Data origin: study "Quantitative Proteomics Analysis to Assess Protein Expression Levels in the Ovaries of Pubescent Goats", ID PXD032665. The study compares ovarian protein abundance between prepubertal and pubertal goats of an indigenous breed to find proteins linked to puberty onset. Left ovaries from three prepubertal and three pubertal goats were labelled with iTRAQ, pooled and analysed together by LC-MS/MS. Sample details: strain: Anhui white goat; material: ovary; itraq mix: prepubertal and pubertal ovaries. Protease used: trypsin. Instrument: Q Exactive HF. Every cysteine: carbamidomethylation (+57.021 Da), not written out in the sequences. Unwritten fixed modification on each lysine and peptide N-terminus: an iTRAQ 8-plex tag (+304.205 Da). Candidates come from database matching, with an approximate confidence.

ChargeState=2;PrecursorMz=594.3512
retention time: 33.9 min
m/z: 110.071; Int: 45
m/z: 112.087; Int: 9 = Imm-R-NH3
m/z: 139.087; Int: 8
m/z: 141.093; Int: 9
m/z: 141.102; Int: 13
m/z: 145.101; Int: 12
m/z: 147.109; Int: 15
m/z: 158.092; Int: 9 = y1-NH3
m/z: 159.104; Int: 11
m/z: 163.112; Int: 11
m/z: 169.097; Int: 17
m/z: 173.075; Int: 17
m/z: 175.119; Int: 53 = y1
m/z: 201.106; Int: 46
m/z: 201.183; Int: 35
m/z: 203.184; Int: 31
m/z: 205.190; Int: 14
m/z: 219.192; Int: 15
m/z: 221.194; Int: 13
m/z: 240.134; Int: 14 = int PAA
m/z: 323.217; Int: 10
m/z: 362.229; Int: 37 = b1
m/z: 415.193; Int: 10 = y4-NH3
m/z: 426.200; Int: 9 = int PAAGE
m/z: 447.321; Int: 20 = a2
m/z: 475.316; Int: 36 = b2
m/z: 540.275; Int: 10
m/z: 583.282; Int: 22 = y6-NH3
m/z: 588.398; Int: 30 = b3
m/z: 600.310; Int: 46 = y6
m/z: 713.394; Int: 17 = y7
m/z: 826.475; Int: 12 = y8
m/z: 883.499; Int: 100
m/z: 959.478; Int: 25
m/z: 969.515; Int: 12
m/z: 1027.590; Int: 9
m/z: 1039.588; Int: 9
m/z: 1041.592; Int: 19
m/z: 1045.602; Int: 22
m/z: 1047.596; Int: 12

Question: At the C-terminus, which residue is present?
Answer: Residue: arginine (R).

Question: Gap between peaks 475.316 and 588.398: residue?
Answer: Subtraction gives 113.082, which matches the residue mass of leucine or isoleucine (L/I) (113.084).

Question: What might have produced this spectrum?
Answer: GLLPAAGER
Probability correct: 0.98
Not ruled out: -

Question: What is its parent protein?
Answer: Tetratricopeptide repeat protein 9A (TTC9, A0A452FS32), residues 90 to 98; it is shared, with other genes numbering 1.

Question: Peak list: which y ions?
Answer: y1, y6, y7 and y8.